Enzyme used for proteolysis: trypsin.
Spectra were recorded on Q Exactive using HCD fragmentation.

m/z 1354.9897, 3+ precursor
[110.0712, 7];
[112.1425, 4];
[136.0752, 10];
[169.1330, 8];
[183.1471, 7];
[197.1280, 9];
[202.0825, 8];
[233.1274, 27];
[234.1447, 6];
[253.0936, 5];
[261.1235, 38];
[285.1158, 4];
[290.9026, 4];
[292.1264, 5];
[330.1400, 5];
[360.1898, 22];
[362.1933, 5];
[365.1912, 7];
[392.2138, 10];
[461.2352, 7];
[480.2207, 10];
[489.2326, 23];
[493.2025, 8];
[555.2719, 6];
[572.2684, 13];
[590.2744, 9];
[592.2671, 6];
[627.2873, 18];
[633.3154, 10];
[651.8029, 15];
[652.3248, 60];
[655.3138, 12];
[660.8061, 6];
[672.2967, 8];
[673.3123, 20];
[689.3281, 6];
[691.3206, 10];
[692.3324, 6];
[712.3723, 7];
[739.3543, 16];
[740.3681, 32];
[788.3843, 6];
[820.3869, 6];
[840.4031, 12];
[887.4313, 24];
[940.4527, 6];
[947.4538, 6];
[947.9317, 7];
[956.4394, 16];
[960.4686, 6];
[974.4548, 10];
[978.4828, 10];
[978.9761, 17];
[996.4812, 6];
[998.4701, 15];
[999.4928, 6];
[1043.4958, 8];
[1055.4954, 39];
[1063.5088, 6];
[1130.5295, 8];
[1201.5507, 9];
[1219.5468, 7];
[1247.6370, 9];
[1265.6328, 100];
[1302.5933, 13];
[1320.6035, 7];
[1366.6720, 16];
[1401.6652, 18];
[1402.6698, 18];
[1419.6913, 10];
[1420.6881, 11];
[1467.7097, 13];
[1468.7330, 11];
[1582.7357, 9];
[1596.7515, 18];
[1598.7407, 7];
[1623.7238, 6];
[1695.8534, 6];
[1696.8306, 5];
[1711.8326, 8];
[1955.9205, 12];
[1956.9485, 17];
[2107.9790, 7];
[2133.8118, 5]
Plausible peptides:
#1 AGVHDFIFSSSATVYGANSPVPYVETTPIGGTTSPYGTSK (confident)
Mods: none
Cleavages seen: 26 of 39
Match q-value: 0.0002
Measured neutral mass: 4061.947 Da
Residues whose order the peaks leave open: A1-H4, S10-A12, A17-S19, P20-V21, P22-Y23, P28-I29, G31-T32, G37-T38, S39-K40
Fragment annotation: 110.0712 immonium H; 136.0752 immonium Y; 169.1330 PV-CO internal; 197.1280 PV internal; 202.0825 NS internal; 233.1274 PY-CO internal; 234.1447 y2; 261.1235 PY internal; 292.1264 YGA internal; 330.1400 GANS internal; 360.1898 VPY internal; 365.1912 b4; 392.2138 y4; 480.2207 b5; 489.2326 PYVE internal; 555.2719 y5; 590.2744 PYVET internal; 627.2873 b6; 633.3154 y13^2; 651.8029 b13-H2O^2; 652.3248 y6; 660.8061 b13^2; 691.3206 PYVETT internal; 712.3723 a7; 739.3543 y7; 740.3681 b7; 820.3869 b16^2; 840.4031 y8; 887.4313 b8; 947.4538 b19-H2O^2; 947.9317 b19-NH3^2; 956.4394 b19^2; 974.4548 b9; 978.4828 y19^2; 978.9761 y19^2+i; 998.4701 y10; 1043.4958 b10-H2O; 1055.4954 y11; 1130.5295 b11-H2O; 1201.5507 b12-H2O; 1219.5468 b12; 1247.6370 y13-H2O; 1265.6328 y13; 1302.5933 b13-H2O; 1320.6035 b13; 1366.6720 y14; 1401.6652 b14-H2O; 1402.6698 b14-H2O+i; 1419.6913 b14; 1420.6881 b14+i; 1467.7097 y15; 1582.7357 b15; 1596.7515 y16; 1695.8534 y17; 1955.9205 y19; 2107.9790 b21